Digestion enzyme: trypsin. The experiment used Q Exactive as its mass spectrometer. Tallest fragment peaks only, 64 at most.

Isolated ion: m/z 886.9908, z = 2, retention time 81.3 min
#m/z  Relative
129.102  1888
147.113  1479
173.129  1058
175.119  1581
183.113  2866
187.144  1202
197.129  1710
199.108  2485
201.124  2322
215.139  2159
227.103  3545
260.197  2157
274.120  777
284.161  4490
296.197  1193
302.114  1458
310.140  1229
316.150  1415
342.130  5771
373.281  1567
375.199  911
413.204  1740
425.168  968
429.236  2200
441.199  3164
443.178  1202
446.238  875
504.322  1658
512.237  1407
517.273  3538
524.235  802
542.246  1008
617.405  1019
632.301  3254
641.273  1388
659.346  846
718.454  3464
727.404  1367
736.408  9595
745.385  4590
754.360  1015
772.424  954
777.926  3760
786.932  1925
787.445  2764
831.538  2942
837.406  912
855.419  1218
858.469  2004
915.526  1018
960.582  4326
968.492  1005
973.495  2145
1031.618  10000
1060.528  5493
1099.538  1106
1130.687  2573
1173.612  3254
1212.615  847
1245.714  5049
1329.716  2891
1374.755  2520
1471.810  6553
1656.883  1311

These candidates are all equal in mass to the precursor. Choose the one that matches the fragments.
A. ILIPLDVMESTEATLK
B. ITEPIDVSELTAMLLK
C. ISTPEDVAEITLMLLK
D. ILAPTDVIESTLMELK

The peptide is ISTPEDVAEITLMLLK (C). In terms of matched b and y ions, the counts are 3 for A, 6 for B, 16 for C and 2 for D.

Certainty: confident
Assigned peaks: 147.113 y1 +K | 260.197 y2 +L | 373.281 y3 +L | 504.322 y4 +M | 617.405 y5 +L | 718.454 y6 +T | 831.538 y7 +I | 960.582 y8 +E | 1031.618 y9 +A | 1130.687 y10 +V | 1245.714 y11 +D | 1374.755 y12 +E | 1471.810 y13 +P | 736.408 y13^2+ | 786.932 y14^2+ +T | 201.124 b2 +IS | 129.102 y1-18 | 727.404 y13-18^2+ | 777.926 y14-18^2+ | 183.113 b2-18 | 284.161 b3-18 | 173.129 a2 | 187.144 internal-IT-28 | 197.129 internal-IT-18 | 199.108 internal-TP | 215.139 internal-IT | 227.103 internal-PE | 342.130 internal-PED | 441.199 internal-PEDV | 443.178 internal-TPED | 512.237 internal-PEDVA | 641.273 internal-PEDVAE | 787.445 y14^2+ isotope